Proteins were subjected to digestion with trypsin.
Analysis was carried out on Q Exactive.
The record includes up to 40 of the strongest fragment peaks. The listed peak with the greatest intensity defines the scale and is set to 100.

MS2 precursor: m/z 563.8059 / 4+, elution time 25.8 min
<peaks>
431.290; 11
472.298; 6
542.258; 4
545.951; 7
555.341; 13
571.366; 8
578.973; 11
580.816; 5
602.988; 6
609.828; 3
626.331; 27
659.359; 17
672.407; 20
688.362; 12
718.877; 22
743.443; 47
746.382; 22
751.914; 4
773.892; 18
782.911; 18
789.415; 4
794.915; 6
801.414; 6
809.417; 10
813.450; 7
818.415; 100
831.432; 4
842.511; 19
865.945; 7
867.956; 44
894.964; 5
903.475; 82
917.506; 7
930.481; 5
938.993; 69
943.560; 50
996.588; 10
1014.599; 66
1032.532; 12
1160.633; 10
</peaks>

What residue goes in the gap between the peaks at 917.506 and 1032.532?
Delta = 115.026; match: aspartate (D) (residue mass 115.027).

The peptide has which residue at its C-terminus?
K (lysine).

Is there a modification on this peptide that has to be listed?
No modification to report.

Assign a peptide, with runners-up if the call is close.
YIVAAVAQFEKDKENDVGKK (high)

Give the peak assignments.
y14^2: 818.415
y16^2: 903.475
y17^2: 938.993
y15^2: 867.956
y17^3: 626.331
y12^2: 718.877
y13-H2O^2: 773.892
y13^2: 782.911
y18^3: 659.359
y9: 1032.532
y15^3: 578.973
y10: 1160.633
y14-H2O^2: 809.417
y14^3: 545.951
y8: 917.506
y16-NH3^2: 894.964
y17-NH3^2: 930.481
y10^2: 580.816
y7: 789.415

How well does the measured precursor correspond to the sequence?
Against the calculated m/z of 563.8035, the error is +4.3 ppm.

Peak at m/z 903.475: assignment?
That peak, m/z 903.475, is y16^2: the last 16 residues (AVAQFEKDKENDVGKK), charge 2+.

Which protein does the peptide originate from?
UPF0496 protein At3g28290 (At3g28290, P0DI78), residues 128 to 147 (other genes whose proteins hold it: 2).